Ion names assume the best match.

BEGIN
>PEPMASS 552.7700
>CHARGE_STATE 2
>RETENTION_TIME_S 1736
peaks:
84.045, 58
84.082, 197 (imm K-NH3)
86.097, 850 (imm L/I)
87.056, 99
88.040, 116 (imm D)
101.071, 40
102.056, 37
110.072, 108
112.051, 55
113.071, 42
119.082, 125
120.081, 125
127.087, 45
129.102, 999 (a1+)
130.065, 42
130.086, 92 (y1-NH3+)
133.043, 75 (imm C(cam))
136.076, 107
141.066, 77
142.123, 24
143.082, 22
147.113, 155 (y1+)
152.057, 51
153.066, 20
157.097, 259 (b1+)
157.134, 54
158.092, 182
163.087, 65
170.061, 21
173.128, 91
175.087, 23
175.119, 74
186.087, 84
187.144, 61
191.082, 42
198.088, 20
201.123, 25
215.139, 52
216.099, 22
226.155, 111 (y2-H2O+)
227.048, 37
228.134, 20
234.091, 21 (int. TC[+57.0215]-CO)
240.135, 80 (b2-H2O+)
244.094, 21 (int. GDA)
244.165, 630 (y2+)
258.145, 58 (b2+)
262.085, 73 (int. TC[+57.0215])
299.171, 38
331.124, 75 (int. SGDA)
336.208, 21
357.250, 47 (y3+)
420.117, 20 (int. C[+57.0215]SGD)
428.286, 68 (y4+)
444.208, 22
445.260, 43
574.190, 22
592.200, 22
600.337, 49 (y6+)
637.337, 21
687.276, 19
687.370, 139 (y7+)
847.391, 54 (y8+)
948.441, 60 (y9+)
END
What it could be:
#1 [+43.0058]-ITC[+57.0215]SGDALPK (confidence 99%)
Modified residues: carbamylation on the N-terminus and carbamidomethylation on C3 | Calculated mass: 1103.5281 Da | Mass error: -2.4 ppm | Intensity explained: 66% | Backbone bonds with an ion: 8 of 9 | Order taken from the database: G5-D6

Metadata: The sample analysed here came from Homo sapiens. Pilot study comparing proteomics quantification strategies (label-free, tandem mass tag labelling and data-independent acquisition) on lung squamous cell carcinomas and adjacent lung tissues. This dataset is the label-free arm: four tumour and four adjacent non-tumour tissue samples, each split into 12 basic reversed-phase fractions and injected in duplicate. Conditions of this sample: material: lung tissue; clinical group: lung squamous cell carcinoma tumor; method: label-free LC-MS/MS, Q Exactive, basic reversed-phase fractionation; fraction: bRPLC fraction 04. The protease used was trypsin. Fragmentation used: HCD.